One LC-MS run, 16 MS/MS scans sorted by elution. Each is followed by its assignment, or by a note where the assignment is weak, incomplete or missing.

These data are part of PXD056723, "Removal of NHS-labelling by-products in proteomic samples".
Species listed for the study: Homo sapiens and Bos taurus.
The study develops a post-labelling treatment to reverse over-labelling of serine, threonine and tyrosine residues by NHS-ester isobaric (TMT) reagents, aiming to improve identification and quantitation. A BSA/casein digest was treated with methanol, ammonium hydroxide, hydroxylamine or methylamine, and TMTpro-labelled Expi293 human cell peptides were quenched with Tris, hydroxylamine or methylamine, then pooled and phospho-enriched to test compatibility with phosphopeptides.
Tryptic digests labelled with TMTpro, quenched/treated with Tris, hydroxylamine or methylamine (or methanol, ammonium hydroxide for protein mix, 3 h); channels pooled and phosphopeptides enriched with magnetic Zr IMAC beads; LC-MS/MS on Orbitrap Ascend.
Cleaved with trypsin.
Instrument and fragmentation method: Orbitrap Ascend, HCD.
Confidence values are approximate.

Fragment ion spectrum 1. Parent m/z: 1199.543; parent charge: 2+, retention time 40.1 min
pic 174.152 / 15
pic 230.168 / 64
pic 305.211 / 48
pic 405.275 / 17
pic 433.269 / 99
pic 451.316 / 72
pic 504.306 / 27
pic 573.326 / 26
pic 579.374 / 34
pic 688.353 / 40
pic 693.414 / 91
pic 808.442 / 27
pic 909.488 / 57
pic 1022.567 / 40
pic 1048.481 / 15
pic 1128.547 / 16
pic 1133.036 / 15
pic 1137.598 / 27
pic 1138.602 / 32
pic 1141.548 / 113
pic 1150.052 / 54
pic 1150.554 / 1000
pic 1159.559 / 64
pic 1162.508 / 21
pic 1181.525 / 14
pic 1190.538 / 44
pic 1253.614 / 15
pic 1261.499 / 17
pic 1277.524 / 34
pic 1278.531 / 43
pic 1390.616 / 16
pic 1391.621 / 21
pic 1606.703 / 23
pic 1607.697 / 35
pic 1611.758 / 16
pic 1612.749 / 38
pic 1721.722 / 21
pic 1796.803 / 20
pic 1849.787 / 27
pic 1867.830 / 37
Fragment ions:
451.32 → y1
579.37 → y2
693.41 → y3
808.44 → y4
909.49 → y5
1022.57 → y6
1137.60 → y7
1611.76 → y11
433.27 → b1
504.31 → b2
573.33 → b3-H3PO4
688.35 → b4-H3PO4
1162.51 → b8-H3PO4
1277.52 → b9-H3PO4
1390.62 → b10-H3PO4
1606.70 → b12-H3PO4
405.28 → a1
1150.05 → precursor-H3PO4++
1190.54 → precursor-NH3++
305.21 → tag ion
1138.60 → y7 M+1
1150.55 → precursor-H3PO4++ M+1
1278.53 → b9-H3PO4 M+1
1391.62 → b10-H3PO4 M+1
1607.70 → b12-H3PO4 M+1
1612.75 → y11 M+1
Putative peptide: (tmtpro)-QAS(ph)DTEEDDITDNQK(tmtpro) at M+1
Est. probability: 98%
Monoisotopic mass: 2396.0878 Da; Source protein: Ubinuclein-2 (UBN2, Q6ZU65); Position in protein: 248-262; Protein's organism: Homo sapiens; Observed mass: 2397.071 Da (M+1 peak)

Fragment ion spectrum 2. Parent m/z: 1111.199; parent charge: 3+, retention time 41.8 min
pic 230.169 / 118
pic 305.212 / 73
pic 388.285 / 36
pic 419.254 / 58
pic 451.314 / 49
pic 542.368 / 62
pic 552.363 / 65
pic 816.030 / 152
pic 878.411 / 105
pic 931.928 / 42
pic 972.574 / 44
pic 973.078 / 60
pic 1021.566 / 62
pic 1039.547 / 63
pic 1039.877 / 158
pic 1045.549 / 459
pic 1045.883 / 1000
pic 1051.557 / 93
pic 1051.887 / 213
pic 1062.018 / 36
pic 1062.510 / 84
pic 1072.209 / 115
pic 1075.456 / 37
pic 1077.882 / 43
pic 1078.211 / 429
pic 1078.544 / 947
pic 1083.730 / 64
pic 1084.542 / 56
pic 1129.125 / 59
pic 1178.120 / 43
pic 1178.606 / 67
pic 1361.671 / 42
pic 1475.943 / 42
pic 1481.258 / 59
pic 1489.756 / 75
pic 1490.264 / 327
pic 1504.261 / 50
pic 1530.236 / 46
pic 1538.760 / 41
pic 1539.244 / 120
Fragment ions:
451.31 → y1
552.36 → y2
1083.73 → y4
542.37 → y4++
816.03 → y6++
1021.57 → y9++
419.25 → b1
878.41 → b5
972.57 → y9-H3PO4++
1075.46 → b13-H3PO4++
1078.21 → precursor-H3PO4+++
305.21 → tag ion
973.08 → y9-H3PO4++ M+1
1078.54 → precursor-H3PO4+++ M+1
Putative peptide: (tmtpro)-NSQEDS(ph)EDS(ph)EDK(tmtpro)DVK(tmtpro)TK(tmtpro) at M+1
Est. probability: 90%
Monoisotopic mass: 3329.6059 Da; Source protein: Nuclear ubiquitous casein and cyclin-dependent kinase substrate 1 (NUCKS1, Q9H1E3); Position in protein: 53-69; Protein's organism: Homo sapiens; Observed mass: 3330.575 Da (M+1 peak)

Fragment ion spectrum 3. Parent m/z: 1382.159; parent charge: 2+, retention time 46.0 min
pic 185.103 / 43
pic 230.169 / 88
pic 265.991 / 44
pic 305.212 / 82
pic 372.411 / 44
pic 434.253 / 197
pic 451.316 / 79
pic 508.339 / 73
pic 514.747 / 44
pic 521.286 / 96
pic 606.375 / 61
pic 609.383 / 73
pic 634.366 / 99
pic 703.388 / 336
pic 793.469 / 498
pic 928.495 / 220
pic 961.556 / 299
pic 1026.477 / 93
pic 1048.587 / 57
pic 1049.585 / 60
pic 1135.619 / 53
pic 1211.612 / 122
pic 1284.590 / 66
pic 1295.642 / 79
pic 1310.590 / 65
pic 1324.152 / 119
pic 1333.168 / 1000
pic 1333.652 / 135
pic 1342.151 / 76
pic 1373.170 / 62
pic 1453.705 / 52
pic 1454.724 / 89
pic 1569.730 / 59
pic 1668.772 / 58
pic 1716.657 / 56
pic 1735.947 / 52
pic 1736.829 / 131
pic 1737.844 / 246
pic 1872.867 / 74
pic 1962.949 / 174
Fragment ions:
451.32 → y1
508.34 → y2
609.38 → y3
793.47 → y5
961.56 → y7
1048.59 → y8
1135.62 → y9
1295.64 → y10
1453.71 → y12
1736.83 → y15
434.25 → b1
521.29 → b2
634.37 → b3
1026.48 → b6
703.39 → b4-H3PO4
928.50 → b6-H3PO4
1211.61 → b9-H3PO4
606.38 → a3
305.21 → tag ion
1049.59 → y8 M+1
1737.84 → y15 M+1
Putative peptide: (tmtpro)-ESIS(ph)PQPADSAC(cam)SSPAPSTGK(tmtpro) at M+1
Est. probability: 99%
Monoisotopic mass: 2761.3127 Da; Observed mass: 2762.303 Da (M+1 peak)

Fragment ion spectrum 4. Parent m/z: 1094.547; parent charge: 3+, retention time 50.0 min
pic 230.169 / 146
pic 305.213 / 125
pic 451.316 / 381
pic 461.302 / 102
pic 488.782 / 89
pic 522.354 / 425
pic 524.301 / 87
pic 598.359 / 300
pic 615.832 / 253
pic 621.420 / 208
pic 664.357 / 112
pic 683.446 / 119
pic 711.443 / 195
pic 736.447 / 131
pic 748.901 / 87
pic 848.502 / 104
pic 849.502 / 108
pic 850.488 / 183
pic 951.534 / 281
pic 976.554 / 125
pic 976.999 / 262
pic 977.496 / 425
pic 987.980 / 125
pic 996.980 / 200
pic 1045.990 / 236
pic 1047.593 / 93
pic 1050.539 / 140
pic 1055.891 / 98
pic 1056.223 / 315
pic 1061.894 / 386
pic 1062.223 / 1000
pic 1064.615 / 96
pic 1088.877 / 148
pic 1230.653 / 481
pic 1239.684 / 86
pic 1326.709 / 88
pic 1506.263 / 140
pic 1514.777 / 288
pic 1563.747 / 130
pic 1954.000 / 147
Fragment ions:
451.32 → y1
522.35 → y2
621.42 → y3
736.45 → y4
850.49 → y5
951.53 → y6
1064.62 → y7
977.00 → y17++
461.30 → b2
598.36 → b3
711.44 → b4
848.50 → b5
976.55 → b6
488.78 → b6++
1047.59 → b7
524.30 → b7++
1230.65 → b10-H3PO4
615.83 → b10-H3PO4++
664.36 → b11-H3PO4++
683.45 → a4
305.21 → tag ion
849.50 → b5 M+1
977.50 → y17++ M+1
Putative peptide: (tmtpro)-GVHIHQAGGS(ph)PPASSTSSSSLTNDVAK(tmtpro) at M+1
Est. probability: 99%
Monoisotopic mass: 3279.6382 Da; Source protein: Regulatory-associated protein of mTOR (RPTOR, Q8N122); Position in protein: 868-894; Protein's organism: Homo sapiens; Observed mass: 3280.619 Da (M+1 peak)

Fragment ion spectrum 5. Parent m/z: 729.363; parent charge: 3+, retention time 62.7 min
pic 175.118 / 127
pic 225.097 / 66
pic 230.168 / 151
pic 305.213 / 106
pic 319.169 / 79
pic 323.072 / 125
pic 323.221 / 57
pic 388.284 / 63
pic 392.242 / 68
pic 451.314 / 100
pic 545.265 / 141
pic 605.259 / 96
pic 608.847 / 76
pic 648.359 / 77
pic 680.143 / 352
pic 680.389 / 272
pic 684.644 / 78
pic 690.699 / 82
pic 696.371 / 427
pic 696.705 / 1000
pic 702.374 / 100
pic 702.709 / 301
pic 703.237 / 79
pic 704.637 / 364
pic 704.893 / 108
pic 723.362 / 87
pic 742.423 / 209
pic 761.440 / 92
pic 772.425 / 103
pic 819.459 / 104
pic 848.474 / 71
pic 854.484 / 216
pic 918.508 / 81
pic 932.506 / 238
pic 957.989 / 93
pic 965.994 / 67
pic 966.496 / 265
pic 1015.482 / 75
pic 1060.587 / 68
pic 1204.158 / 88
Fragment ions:
175.12 → y1
319.17 → y3
545.27 → y5
392.24 → b1
848.47 → b5
696.37 → precursor-H3PO4+++
723.36 → precursor-NH3+++
305.21 → tag ion
696.71 → precursor-H3PO4+++ M+1
Putative peptide: (tmtpro)-SLSQQIENIRS(ph)PEGSR at M+1
Est. probability: 70%
Alternative assignments: another sequence or form, 30%
Observed mass: 2185.067 Da (M+1 peak)

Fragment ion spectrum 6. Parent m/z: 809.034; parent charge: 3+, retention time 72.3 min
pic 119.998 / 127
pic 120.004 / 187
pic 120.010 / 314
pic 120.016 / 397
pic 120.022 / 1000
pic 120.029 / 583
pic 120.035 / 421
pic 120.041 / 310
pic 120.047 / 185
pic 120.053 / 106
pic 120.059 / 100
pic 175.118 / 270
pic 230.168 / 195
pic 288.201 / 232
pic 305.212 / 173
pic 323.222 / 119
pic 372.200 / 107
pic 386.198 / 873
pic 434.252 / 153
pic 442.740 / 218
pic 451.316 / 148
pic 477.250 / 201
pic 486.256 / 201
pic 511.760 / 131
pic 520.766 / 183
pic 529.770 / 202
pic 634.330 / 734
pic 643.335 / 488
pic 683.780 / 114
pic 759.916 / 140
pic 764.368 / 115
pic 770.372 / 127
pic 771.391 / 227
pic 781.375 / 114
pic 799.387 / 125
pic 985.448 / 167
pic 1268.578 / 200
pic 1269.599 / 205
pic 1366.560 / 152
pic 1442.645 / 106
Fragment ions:
175.12 → y1
288.20 → y2
643.34 → y5
1366.56 → y11
683.78 → y11++
434.25 → b1
634.33 → b3
771.39 → b4
386.20 → b4++
442.74 → b5++
486.26 → b6++
529.77 → b7++
764.37 → b11++
799.39 → y7-H3PO4
985.45 → y9-H3PO4
1268.58 → y11-H3PO4
1442.65 → y13-H3PO4
477.25 → b6-H2O++
520.77 → b7-H2O++
305.21 → tag ion
Putative peptide: (tmtpro)-EAEHLSSPWGESS(ph)PEELR at M+1
Est. probability: 90%
Alternative assignments: (tmtpro)-EAEHLSSPWGES(ph)SPEELR at M+1, 10%
Monoisotopic mass: 2423.0967 Da; Source protein: GATOR2 complex protein WDR59 (WDR59, Q6PJI9); Position in protein: 810-827; Protein's organism: Homo sapiens; Observed mass: 2424.080 Da (M+1 peak)

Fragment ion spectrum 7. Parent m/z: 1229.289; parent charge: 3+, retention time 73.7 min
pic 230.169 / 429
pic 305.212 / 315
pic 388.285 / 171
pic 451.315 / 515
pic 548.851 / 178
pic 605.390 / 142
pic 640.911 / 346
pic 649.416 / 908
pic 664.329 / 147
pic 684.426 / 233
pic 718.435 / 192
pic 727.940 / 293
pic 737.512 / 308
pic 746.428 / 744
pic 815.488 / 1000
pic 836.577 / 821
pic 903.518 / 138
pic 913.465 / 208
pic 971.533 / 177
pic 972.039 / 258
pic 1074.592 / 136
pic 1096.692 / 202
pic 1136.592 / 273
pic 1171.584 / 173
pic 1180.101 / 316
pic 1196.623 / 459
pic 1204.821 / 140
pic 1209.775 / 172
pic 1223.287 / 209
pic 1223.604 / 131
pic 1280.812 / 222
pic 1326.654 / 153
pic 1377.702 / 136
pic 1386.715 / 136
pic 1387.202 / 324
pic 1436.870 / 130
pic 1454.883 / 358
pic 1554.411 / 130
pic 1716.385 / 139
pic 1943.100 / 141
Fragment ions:
451.32 → y1
649.42 → y3
913.47 → y5
1326.65 → y10
737.51 → b1
836.58 → b2
1096.69 → b4
548.85 → b4++
1209.78 → b5
605.39 → b5++
1280.81 → b6
640.91 → b6++
684.43 → b7++
1454.88 → b8
727.94 → b8++
971.53 → b13++
1136.59 → b17++
1180.10 → b18++
718.44 → y4-H3PO4
815.49 → y5-H3PO4
1436.87 → b8-H2O
1171.58 → b18-NH3++
1377.70 → b23-H2O++
1223.29 → precursor-NH3+++
305.21 → tag ion
972.04 → b13++ M+1
Putative peptide: (tmtpro)-K(tmtpro)VPYLASSPSTSDGGTDSPGTASPS(ph)PTK(tmtpro) at M+1
Est. probability: 99%
Monoisotopic mass: 3683.8753 Da; Source protein: BTB/POZ domain-containing protein KCTD3 (KCTD3, Q9Y597); Position in protein: 769-796; Protein's organism: Homo sapiens; Observed mass: 3684.845 Da (M+1 peak)

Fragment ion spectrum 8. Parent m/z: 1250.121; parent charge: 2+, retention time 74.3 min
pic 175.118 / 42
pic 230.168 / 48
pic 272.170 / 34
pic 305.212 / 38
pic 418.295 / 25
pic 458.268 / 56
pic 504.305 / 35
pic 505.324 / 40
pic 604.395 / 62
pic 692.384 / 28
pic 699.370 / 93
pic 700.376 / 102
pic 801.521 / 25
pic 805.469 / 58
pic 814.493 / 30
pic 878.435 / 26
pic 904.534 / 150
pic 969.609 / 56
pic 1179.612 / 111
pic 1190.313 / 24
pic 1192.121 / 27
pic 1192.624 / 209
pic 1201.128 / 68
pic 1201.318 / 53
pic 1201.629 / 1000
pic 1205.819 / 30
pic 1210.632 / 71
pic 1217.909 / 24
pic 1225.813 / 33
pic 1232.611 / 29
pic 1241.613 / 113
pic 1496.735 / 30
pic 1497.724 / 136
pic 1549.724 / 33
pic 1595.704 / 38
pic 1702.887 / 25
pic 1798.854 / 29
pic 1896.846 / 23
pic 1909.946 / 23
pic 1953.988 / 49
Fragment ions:
175.12 → y1
458.27 → y4
699.37 → y7
504.31 → b3
692.38 → b5
805.47 → b6
904.53 → b7
305.21 → tag ion
700.38 → y7 M+1
Putative peptide: (tmtpro)-GAASTLVPGVSETSAS(ph)PGSPSVR at M+1
Est. probability: 55%
Alternative assignments: (tmtpro)-GAASTLVPGVS(ph)ETSASPGSPSVR at M+1, 15%; (tmtpro)-GAASTLVPGVSETS(ph)ASPGSPSVR at M+1, 10%; (tmtpro)-GAASTLVPGVSET(ph)SASPGSPSVR at M+1, 5%
Source protein: Helicase SRCAP (SRCAP, Q6ZRS2); Position in protein: 2772-2794; Protein's organism: Homo sapiens; Observed mass: 2498.227 Da (M+1 peak)

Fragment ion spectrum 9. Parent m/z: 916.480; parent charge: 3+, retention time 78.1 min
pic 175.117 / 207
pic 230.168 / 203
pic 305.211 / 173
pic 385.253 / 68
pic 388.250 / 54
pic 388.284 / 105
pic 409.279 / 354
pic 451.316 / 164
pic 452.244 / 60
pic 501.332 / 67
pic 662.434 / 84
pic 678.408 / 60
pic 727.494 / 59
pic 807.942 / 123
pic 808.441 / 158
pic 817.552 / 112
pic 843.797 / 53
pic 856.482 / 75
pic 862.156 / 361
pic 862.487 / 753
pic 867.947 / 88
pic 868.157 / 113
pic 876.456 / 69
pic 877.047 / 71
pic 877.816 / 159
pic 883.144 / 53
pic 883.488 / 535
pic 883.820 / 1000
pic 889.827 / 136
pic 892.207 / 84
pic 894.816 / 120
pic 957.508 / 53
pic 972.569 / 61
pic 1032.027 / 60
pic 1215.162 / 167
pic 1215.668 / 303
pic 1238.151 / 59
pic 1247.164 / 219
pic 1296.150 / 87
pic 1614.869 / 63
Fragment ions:
175.12 → y1
385.25 → y3
817.55 → y4
409.28 → y4++
452.24 → b1
678.41 → b3
1614.87 → y12-H3PO4
807.94 → y12-H3PO4++
501.33 → b2-CH4SO
727.49 → b4-CH4SO
883.49 → precursor-H3PO4+++
894.82 → precursor-CH4SO+++
305.21 → tag ion
808.44 → y12-H3PO4++ M+1
883.82 → precursor-H3PO4+++ M+1
Putative peptide: (tmtpro)-M(ox)ILIQDGS(ph)QNTNVDK(tmtpro)PLR at M+1
Est. probability: 65%
Alternative assignments: (tmtpro)-M(ox)ILIQDGSQNT(ph)NVDK(tmtpro)PLR at M+1, 20%; another sequence or form, 15%
Observed mass: 2746.418 Da (M+1 peak)

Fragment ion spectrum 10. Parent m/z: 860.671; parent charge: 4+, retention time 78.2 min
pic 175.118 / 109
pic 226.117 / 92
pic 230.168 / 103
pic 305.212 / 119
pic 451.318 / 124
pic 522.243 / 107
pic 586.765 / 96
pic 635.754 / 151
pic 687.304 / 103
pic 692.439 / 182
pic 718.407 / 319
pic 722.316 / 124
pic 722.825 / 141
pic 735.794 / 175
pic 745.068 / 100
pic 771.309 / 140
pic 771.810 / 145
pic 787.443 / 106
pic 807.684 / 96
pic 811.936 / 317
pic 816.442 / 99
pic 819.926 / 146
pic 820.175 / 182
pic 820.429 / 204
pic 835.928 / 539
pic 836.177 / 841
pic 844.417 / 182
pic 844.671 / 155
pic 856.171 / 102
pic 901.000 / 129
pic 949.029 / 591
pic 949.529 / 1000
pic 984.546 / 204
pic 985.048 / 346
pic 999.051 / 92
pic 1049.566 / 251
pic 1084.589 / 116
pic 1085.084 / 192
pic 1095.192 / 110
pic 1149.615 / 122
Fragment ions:
175.12 → y1
692.44 → y6
949.03 → y19++
984.55 → y20++
1084.59 → y22++
635.75 → b8++
735.79 → b10++
771.31 → b11++
522.24 → b7-H3PO4++
586.77 → b8-H3PO4++
722.32 → b11-H3PO4++
226.12 → APG internal
305.21 → tag ion
771.81 → b11++ M+1
949.53 → y19++ M+1
985.05 → y20++ M+1
1085.08 → y22++ M+1
Putative peptide: (tmtpro)-EM(ox)AHGS(ph)QEAEAPGAVAGAAEVPREPPILPR at M+2
Est. probability: 60%
Alternative assignments: another sequence or form, 40%
Observed mass: 3438.655 Da (M+2 peak)

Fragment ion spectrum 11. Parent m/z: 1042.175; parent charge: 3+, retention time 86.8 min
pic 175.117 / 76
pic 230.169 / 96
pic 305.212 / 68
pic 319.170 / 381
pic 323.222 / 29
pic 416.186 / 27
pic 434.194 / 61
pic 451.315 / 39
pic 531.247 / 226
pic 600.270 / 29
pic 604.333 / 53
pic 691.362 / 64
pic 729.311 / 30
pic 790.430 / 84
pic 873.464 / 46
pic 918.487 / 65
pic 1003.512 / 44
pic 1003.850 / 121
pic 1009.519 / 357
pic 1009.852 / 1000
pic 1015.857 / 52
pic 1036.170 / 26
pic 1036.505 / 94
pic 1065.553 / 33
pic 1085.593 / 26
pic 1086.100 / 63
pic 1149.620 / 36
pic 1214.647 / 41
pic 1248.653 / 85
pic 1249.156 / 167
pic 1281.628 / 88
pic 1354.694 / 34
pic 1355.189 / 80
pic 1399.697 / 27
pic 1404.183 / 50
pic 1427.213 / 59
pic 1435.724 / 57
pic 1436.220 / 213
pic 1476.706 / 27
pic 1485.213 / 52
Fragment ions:
175.12 → y1
319.17 → y3
434.19 → y4
531.25 → y5
604.33 → b4
691.36 → b5
790.43 → b6
918.49 → b7
1065.55 → b8
1281.63 → b10
1085.59 → b15++
1149.62 → b16++
416.19 → y4-H2O
600.27 → y6-H3PO4
729.31 → y7-H3PO4
873.46 → y13-H3PO4++
1248.65 → b18-H3PO4++
1354.69 → b20-H3PO4++
1009.52 → precursor-H3PO4+++
1036.17 → precursor-H2O+++
1036.51 → precursor-NH3+++
305.21 → tag ion
1009.85 → precursor-H3PO4+++ M+1
1086.10 → b15++ M+1
1249.16 → b18-H3PO4++ M+1
1355.19 → b20-H3PO4++ M+1
Putative peptide: (tmtpro)-GGGQSVQFTDIETLK(tmtpro)QES(ph)PN(deam)GSR
Est. probability: 90%
Monoisotopic mass: 3123.5371 Da; Source protein: Kinesin-like protein KIF23 (KIF23, Q02241); Position in protein: 885-907; Protein's organism: Homo sapiens; Observed mass: 3123.503 Da

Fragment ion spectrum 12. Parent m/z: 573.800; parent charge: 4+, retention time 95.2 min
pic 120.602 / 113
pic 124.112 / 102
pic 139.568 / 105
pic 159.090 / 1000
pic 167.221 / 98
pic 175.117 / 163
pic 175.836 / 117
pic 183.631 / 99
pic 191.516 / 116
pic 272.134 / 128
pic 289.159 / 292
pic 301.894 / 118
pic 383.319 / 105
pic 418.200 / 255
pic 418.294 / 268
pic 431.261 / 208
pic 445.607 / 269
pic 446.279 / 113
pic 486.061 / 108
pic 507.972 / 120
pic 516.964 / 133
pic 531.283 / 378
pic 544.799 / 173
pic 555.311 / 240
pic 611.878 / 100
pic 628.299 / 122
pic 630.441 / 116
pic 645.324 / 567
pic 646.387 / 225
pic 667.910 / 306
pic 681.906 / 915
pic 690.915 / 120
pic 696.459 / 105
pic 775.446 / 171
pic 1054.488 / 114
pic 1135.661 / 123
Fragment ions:
175.12 → y1
289.16 → y2
418.20 → y3
531.28 → y4
645.32 → y5
418.29 → b1
630.44 → b3
611.88 → b8++
272.13 → y2-NH3
628.30 → y5-NH3
646.39 → b9-H3PO4++
681.91 → b10-H3PO4++
159.09 → imm(W)
Putative peptide: (tmtpro)-LVLIRHGES(ph)AWNLENR at M+1
Est. probability: 99%
Monoisotopic mass: 2290.1908 Da; Source protein: Phosphoglycerate mutase 1 (PGAM1, P18669); Position in protein: 6-21; Protein's organism: Homo sapiens; Observed mass: 2291.171 Da (M+1 peak)

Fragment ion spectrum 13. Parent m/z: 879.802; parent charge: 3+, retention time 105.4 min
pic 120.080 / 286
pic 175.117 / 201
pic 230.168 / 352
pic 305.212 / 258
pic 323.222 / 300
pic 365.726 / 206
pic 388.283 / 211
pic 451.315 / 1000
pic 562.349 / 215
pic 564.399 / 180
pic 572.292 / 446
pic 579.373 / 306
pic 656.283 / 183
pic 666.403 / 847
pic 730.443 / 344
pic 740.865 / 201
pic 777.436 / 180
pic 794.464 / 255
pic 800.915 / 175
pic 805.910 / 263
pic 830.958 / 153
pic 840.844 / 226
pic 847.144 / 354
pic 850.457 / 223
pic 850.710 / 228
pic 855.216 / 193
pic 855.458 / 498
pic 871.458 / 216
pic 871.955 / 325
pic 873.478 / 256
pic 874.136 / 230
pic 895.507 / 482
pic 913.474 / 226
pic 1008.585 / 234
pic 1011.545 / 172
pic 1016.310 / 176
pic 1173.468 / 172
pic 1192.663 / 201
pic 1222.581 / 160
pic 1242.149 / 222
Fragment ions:
451.32 → y1
579.37 → y2
666.40 → y3
794.46 → y4
895.51 → y5
1008.59 → y6
572.29 → b7++
871.46 → b13++
562.35 → y2-NH3
777.44 → y4-NH3
730.44 → b4-H3PO4
365.73 → b4-H3PO4++
805.91 → b12-H2O++
913.47 → b14-NH3++
120.08 → imm(F)
305.21 → tag ion
871.96 → b13++ M+1
Putative peptide: (tmtpro)-SRS(ph)LPAFPTSSLLTQSQK(tmtpro) at M+1
Est. probability: 60%
Alternative assignments: (tmtpro)-S(ph)RSLPAFPTSSLLTQSQK(tmtpro) at M+1, 30%
Source protein: Lysosomal-trafficking regulator (LYST, Q99698); Position in protein: 2103-2120; Protein's organism: Homo sapiens; Observed mass: 2636.384 Da (M+1 peak)

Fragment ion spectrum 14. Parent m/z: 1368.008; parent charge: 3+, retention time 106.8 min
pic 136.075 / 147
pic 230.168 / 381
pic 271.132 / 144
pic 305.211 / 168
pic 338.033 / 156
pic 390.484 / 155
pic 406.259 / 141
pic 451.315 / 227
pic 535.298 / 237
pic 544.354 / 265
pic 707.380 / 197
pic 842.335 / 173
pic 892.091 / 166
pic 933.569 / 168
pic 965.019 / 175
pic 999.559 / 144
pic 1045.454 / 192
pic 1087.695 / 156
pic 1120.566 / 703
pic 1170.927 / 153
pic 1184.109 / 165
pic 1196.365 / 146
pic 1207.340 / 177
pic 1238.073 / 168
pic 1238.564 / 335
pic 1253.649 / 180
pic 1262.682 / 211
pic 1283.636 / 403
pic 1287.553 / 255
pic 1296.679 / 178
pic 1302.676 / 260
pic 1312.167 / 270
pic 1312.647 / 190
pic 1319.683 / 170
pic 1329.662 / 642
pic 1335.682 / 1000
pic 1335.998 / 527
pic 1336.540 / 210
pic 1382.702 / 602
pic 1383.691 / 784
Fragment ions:
451.32 → y1
1087.70 → y4
544.35 → y4++
406.26 → b1
535.30 → b2
707.38 → b4
1120.57 → b8
1283.64 → b9
1382.70 → b10
136.08 → imm(Y)
305.21 → tag ion
Putative peptide: (tmtpro)-TEATQGLDYVPSAGTIS(ph)PTSS(ph)LEEDK(tmtpro)GFK(tmtpro) at M+1
Est. probability: 15%
Alternative assignments: (tmtpro)-TEATQGLDYVPSAGTIS(ph)PTS(ph)SLEEDK(tmtpro)GFK(tmtpro) at M+1, 15%; (tmtpro)-TEATQGLDYVPS(ph)AGTIS(ph)PTSSLEEDK(tmtpro)GFK(tmtpro) at M+1, 10%; (tmtpro)-TEATQGLDYVPSAGT(ph)IS(ph)PTSSLEEDK(tmtpro)GFK(tmtpro) at M+1, 5%; another sequence or form, 55%
Observed mass: 4101.002 Da (M+1 peak)

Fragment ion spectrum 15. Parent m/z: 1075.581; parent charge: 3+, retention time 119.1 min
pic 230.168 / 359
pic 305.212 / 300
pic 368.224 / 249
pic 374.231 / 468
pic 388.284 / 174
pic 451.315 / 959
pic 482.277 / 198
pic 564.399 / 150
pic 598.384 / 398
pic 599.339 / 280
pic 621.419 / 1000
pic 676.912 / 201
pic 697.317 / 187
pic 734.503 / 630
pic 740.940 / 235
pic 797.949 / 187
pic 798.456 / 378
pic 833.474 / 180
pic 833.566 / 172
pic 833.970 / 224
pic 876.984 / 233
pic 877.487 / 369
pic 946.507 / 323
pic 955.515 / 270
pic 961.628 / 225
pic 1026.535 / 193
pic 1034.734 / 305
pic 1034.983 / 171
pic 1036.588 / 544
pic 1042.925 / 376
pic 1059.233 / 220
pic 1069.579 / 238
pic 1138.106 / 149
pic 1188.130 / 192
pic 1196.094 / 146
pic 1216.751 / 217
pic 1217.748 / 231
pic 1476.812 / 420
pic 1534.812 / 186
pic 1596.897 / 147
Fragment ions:
451.32 → y1
564.40 → y2
621.42 → y3
734.50 → y4
833.57 → y5
961.63 → y6
1216.75 → y9
797.95 → b8++
833.47 → b9++
876.98 → b10++
305.21 → tag ion
798.46 → b8++ M+1
833.97 → b9++ M+1
877.49 → b10++ M+1
1217.75 → y9 M+1
Putative peptide: (tmtpro)-LK(tmtpro)QLMEQDASSS(ph)PSAQVIGLK(tmtpro) at M+2
Est. probability: 75%
Alternative assignments: (tmtpro)-LK(tmtpro)QLMEQDASS(ph)SPSAQVIGLK(tmtpro) at M+2, 10%; (tmtpro)-LK(tmtpro)Q(deam)LMEQDASS(ph)SPSAQVIGLK(tmtpro) at M+1, 5%
Source protein: Oxysterol-binding protein-related protein 3 (OSBPL3, Q9H4L5); Position in protein: 361-381; Protein's organism: Homo sapiens; Observed mass: 3223.721 Da (M+2 peak)

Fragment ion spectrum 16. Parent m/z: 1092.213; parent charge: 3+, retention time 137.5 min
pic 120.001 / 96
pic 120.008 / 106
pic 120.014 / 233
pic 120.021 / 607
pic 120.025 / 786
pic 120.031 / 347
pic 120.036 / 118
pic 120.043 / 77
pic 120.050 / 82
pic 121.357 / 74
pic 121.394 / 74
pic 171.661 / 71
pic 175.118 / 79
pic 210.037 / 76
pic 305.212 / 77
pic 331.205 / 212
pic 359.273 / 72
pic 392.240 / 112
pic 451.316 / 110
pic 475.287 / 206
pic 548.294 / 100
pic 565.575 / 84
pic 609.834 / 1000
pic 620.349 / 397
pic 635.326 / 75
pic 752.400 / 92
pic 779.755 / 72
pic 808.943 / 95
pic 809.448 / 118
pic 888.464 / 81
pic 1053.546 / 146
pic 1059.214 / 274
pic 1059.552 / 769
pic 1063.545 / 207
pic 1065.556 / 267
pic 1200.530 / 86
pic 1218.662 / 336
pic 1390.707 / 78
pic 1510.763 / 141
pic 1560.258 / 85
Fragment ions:
175.12 → y1
331.21 → y3
475.29 → y6++
1218.66 → y9
609.83 → y9++
1390.71 → y11
752.40 → y12++
808.94 → y13++
392.24 → b1
1200.53 → b8
548.29 → b3-H2O
635.33 → b4-H3PO4
1059.21 → precursor-H3PO4+++
888.46 → PGDK(tmtpro)AD internal
305.21 → tag ion
809.45 → y13++ M+1
1059.55 → precursor-H3PO4+++ M+1
Putative peptide: (tmtpro)-SSSS(ph)PELQTLQDILGDPGDK(tmtpro)ADVGR at M+1
Est. probability: 45%
Alternative assignments: (tmtpro)-SSS(ph)SPELQTLQDILGDPGDK(tmtpro)ADVGR at M+1, 25%; (tmtpro)-SS(ph)SSPELQTLQDILGDPGDK(tmtpro)ADVGR at M+1, 15%
Source protein: Tuberin (TSC2, P49815); Position in protein: 1385-1409; Protein's organism: Homo sapiens; Observed mass: 3273.617 Da (M+1 peak)